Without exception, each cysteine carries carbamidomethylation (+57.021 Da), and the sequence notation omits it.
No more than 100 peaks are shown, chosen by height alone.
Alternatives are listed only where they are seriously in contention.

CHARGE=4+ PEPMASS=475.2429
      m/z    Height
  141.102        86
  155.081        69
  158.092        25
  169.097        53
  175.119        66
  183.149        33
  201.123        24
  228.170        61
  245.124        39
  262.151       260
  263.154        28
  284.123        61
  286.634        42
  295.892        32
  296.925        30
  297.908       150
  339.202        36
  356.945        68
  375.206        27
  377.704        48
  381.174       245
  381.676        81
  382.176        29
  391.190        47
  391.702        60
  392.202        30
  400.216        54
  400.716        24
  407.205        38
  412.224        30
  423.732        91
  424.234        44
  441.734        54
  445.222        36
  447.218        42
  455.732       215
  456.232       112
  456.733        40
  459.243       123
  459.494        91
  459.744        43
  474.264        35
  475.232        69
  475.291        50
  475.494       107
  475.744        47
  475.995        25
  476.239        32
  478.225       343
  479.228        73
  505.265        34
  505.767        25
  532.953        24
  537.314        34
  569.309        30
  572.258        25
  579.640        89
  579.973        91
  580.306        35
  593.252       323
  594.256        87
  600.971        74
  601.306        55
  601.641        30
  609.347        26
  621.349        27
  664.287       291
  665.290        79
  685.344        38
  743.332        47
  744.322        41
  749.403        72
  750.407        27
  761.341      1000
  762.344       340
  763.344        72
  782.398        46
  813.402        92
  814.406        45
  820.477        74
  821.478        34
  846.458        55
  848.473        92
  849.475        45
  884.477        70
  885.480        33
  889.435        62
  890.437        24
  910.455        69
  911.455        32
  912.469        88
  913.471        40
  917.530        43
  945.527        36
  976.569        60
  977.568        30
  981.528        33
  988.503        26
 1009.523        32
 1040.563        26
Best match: PGM[+15.9949]NRPIQVKPADSESR
Certainty: 0.95
Modified residues: oxidation on M3 | Chemical formula: C78H132N26O27S | Monoisotopic mass: 1896.9476 Da | Error: -2.7 ppm | Cleavage: one end was not made by the enzyme | Residues whose order the peaks leave open: N4-R5, P6-I7
Peak labels: y1 (175.119), y2 (262.151), y3 (391.190), y4 (478.225), y5 (593.252), y6 (664.287), y7 (761.341), y7²⁺ (381.174), y8 (889.435), y8²⁺ (445.222), y9 (988.503), y14³⁺ (532.953), y16³⁺ (600.971), b2 (155.081), b5 (572.258), b5²⁺ (286.634), b7 (782.398), b7²⁺ (391.702), b8 (910.455), b8²⁺ (455.732), b9 (1009.523), b9²⁺ (505.265), b10²⁺ (569.309), b11³⁺ (412.224), y1-NH3 (158.092), y2-NH3 (245.124), y7-H2O (743.332), y7-NH3 (744.322), b8-CH4SO (846.458), b8-NH3²⁺ (447.218), b9-CH4SO (945.527), a9 (981.528), precursor-CH4SO⁴⁺ (459.243), int. PA-CO (141.102), int. PA (169.097), int. VK (228.170), int. PAD (284.123), int. PIQ (339.202), y2 isotope (263.154), y7²⁺ isotope (381.676), y7²⁺ 2nd isotope (382.176), b7²⁺ isotope (392.202), b8²⁺ isotope (456.232), b8²⁺ 2nd isotope (456.733), precursor-CH4SO⁴⁺ isotope (459.494), precursor-CH4SO⁴⁺ 2nd isotope (459.744), y4 isotope (479.228), b9²⁺ isotope (505.767), y5 isotope (594.256), y16³⁺ isotope (601.306), y16³⁺ 2nd isotope (601.641), y6 isotope (665.290), y7 isotope (762.344), y7 2nd isotope (763.344), y8 isotope (890.437), b8 isotope (911.455)

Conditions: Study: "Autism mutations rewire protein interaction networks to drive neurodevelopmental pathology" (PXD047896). This sample is of Homo sapiens origin. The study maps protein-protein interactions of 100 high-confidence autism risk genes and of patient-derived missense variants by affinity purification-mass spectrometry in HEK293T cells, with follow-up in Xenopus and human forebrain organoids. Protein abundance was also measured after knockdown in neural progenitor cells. The sample: method: Orbitrap Fusion Lumos, label-free. Proteins were proteolysed with trypsin. Fragmentation = HCD.